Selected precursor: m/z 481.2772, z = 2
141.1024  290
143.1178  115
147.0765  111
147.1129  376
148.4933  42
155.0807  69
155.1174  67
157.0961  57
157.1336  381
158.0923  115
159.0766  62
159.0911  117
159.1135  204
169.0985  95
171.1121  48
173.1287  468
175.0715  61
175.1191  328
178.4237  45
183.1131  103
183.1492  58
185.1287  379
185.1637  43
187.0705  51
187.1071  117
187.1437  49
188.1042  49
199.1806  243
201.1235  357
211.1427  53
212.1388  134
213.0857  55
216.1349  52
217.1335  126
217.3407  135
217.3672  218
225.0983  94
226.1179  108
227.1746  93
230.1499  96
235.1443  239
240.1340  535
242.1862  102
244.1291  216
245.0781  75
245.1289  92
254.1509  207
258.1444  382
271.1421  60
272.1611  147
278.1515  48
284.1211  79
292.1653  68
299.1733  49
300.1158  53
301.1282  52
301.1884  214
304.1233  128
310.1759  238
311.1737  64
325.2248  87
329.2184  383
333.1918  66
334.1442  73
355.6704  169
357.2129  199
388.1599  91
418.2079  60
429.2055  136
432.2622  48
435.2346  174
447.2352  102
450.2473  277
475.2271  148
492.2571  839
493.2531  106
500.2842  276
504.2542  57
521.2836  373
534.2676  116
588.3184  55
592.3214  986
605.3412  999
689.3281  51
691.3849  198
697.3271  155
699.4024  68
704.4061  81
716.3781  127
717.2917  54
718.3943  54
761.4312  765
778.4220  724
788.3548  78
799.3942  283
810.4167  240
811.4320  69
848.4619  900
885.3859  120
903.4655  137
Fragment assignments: 158.0923 is y1-NH3, 173.1287 is a2, 175.1191 is y1, 183.1131 is b2-H2O, 201.1235 is b2, 226.1179 is int SGV-H2O, 230.1499 is a3, 240.1340 is b3-H2O, 244.1291 is int SGV, 258.1444 is b3, 329.2184 is a4, 357.2129 is b4, 418.2079 is y3-NH3, 435.2346 is y3, 475.2271 is y4-NH3, 492.2571 is y4, 588.3184 is y5-NH3, 605.3412 is y5, 704.4061 is y6, 761.4312 is y7, 848.4619 is y8
Proposed sequence: ISGVIGPYR (prob. 99%)
Molecular formula: C44H72N12O12; Calculated monoisotopic mass: 960.5393 Da; Bonds covered: 7 of 8; Source protein: Laminin subunit beta-1 (LAMB1, F1MNT4); Precursor neutral mass: 960.540 Da; Residues whose order the peaks leave open: P7-Y8

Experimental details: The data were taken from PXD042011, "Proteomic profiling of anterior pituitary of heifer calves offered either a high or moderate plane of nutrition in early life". The sample material stems from Bos taurus. Sample details: material: anterior pituitary; treatment: high plane of nutrition; time: 21 weeks of age. Proteolysis was carried out with trypsin. Setup: Q Exactive HF, HCD.